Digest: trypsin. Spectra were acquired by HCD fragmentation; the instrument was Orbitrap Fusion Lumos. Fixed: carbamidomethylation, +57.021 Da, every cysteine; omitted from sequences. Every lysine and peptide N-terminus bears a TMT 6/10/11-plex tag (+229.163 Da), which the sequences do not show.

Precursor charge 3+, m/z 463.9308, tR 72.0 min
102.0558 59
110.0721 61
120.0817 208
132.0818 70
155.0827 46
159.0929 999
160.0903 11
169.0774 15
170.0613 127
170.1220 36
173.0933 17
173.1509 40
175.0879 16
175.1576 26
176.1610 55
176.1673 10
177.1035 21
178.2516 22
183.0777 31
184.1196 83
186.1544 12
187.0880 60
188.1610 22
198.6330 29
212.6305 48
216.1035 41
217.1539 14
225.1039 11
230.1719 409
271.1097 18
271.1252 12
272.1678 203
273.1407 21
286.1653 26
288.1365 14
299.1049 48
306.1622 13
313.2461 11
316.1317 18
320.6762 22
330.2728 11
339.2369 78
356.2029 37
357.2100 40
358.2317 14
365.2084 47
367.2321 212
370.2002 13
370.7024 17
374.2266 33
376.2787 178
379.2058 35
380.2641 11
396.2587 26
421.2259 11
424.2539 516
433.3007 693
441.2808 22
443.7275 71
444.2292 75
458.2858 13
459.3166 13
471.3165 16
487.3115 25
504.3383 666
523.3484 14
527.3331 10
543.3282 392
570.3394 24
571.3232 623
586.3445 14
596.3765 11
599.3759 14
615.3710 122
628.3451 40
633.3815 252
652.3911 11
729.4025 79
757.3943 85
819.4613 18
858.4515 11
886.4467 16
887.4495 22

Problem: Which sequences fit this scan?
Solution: HGFWEAGK (confidence 99%)

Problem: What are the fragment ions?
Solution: 376.2787 y1; 433.3007 y2; 217.1539 y2²⁺; 504.3383 y3; 633.3815 y4; 819.4613 y5; 367.2321 b1; 184.1196 b1²⁺; 424.2539 b2; 212.6305 b2²⁺; 571.3232 b3; 286.1653 b3²⁺; 379.2058 b4²⁺; 886.4467 b5; 443.7275 b5²⁺; 487.3115 y3-NH3; 615.3710 y4-H2O; 370.2002 b4-H2O²⁺; 339.2369 a1; 396.2587 a2; 543.3282 a3; 858.4515 a5; 288.1365 int(WE-CO); 316.1317 int(WE); 102.0558 imm(E); 110.0721 imm(H); 120.0817 imm(F); 159.0929 imm(W); 230.1719 tag ion; 444.2292 b5²⁺ iso1

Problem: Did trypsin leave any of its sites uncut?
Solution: No missed cleavages.

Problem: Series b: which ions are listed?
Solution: b1, b2, b3, b4 and b5.

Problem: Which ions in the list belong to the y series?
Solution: y1, y2, y3, y4 and y5.

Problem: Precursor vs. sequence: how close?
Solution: The theoretical m/z is 463.9275, which gives an error of +7.1 ppm.